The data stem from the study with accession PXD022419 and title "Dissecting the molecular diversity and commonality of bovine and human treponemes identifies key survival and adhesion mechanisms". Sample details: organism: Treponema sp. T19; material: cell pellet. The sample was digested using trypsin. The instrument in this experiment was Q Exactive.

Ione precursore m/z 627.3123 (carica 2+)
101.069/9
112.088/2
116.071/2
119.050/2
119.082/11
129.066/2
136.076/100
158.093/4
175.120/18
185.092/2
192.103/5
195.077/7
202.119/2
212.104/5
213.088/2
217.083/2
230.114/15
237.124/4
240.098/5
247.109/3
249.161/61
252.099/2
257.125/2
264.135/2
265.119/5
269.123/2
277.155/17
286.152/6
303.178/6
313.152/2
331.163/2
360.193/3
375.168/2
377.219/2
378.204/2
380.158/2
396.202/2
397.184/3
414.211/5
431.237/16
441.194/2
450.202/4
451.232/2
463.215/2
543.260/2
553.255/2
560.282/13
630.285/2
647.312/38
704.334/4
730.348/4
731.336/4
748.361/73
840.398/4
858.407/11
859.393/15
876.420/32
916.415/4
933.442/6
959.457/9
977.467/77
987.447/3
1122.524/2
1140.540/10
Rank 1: LYTQTSEQQR
P(correct): 99%
Modified residues: none
Molecular formula: C52H84N16O20
Precursor mass error: +4.2 ppm
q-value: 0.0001
Source protein: PpiC domain-containing protein (HMPREF9195_01846, A0AA87TEE2)
Location: 141-150
Peak annotations: 112.088 imm. R-17, 136.076 imm. Y, 158.093 y1-17, 175.120 y1, 202.119 internal TQ-28, 212.104 internal TQ-18, 217.083 internal SE, 230.114 internal TQ, 237.124 internal YT-28, 247.109 internal YT-18, 249.161 a2, 257.125 internal QQ, 265.119 internal YT, 277.155 b2, 286.152 y2-17, 303.178 y2, 313.152 internal TQT-18, 331.163 internal TQT, 360.193 b3-18, 378.204 b3, 414.211 y3-17, 431.237 y3, 543.260 y4-17, 560.282 y4, 630.285 y5-17, 647.312 y5, 730.348 y6-18, 731.336 y6-17, 748.361 y6, 858.407 y7-18, 859.393 y7-17, 876.420 y7, 933.442 b8-18, 959.457 y8-18, 977.467 y8, 1122.524 y9-18, 1140.540 y9